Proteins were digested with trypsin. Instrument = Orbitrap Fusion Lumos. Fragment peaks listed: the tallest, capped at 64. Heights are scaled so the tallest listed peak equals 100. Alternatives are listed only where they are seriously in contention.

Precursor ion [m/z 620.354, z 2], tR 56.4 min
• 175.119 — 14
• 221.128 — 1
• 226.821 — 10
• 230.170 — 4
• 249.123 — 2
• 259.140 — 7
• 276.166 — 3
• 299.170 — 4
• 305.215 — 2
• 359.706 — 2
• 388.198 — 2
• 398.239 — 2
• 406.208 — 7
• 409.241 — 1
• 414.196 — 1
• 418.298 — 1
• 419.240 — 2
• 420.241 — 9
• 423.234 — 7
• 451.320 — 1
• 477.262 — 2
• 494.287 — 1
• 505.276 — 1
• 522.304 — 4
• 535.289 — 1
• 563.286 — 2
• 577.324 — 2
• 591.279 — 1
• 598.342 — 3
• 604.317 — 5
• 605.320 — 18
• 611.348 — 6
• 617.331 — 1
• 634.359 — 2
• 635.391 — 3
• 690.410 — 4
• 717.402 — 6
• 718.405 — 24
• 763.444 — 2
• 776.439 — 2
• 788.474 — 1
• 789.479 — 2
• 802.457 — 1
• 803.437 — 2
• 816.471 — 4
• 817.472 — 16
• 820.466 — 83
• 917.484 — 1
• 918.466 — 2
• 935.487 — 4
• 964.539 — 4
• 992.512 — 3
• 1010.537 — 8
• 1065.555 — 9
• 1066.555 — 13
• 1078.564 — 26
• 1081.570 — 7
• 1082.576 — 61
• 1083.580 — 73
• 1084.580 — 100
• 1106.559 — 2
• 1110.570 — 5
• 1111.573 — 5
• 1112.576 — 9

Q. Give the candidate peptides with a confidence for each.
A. [+304.2071]-DGQLVFTR
How sure: 99%

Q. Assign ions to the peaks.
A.
mz,ion
175.119,y1
259.140,y2-17
276.166,y2
299.170,internal GQL
305.215,intact tag
398.239,internal GQLV
406.208,y3-17
420.241,b1
423.234,y3
477.262,b2
505.276,y4-17
522.304,y4
577.324,a3
605.320,b3
611.348,prec-18^2
635.391,y5
690.410,a4
718.405,b4
763.444,y6
789.479,a5
802.457,y7-18
803.437,y7-17
817.472,b5
820.466,y7
964.539,b6

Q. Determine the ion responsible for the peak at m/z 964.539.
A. m/z 964.539, ion b6, the first 6 residues (DGQLVF), charge 1+.

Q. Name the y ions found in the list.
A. y1, y2, y3, y4, y5, y6 and y7.

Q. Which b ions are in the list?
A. b1, b2, b3, b4, b5 and b6.

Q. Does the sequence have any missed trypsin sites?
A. Count: 0.